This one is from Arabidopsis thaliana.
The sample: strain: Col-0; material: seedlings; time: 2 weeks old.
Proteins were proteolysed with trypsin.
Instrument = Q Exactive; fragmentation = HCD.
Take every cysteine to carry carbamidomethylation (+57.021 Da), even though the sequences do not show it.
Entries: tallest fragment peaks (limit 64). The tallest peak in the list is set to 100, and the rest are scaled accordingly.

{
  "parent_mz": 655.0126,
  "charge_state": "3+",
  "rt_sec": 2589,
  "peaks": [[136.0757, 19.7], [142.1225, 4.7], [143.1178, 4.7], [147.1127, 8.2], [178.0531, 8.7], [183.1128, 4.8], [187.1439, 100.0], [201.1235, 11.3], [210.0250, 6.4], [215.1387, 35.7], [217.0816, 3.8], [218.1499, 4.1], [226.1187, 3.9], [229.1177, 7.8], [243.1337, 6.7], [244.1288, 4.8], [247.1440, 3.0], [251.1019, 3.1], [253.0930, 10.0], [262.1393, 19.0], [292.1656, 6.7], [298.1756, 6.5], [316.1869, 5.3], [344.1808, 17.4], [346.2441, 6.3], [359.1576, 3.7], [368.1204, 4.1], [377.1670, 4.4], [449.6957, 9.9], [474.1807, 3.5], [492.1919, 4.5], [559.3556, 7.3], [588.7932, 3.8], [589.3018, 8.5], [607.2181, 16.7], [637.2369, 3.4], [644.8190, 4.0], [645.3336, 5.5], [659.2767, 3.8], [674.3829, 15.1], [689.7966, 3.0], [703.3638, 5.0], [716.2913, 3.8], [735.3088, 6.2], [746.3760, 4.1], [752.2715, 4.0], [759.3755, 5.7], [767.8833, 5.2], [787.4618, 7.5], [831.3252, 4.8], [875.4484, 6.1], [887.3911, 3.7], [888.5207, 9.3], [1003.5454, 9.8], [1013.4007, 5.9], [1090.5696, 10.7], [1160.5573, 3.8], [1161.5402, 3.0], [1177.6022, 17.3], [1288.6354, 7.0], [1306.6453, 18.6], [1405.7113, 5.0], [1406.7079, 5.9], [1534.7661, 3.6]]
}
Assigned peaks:
147.1127: y1
218.1499: y2
346.2441: y3
559.3556: y5
674.3829: y6
787.4618: y7
888.5207: y8
1003.5454: y9
1090.5696: y10
1177.6022: y11
589.3018: y11(2+)
1306.6453: y12
1405.7113: y13
703.3638: y13(2+)
1534.7661: y14
767.8833: y14(2+)
215.1387: b2
316.1869: b3
201.1235: y2-NH3
1288.6354: y12-H2O
644.8190: y12-H2O(2+)
759.3755: y14-NH3(2+)
298.1756: b3-H2O
187.1439: a2
217.0816: int(ES)
229.1177: int(EV)
243.1337: int(LE)
344.1808: int(TLE)
1406.7079: y13 13C
Possible sequences:
- TITLEVESSDTIDNVKAK 99%
Modifications: none
Calculated mass: 1962.0157 Da
Precursor mass error: +0.1 ppm
Measured neutral mass: 1962.016 Da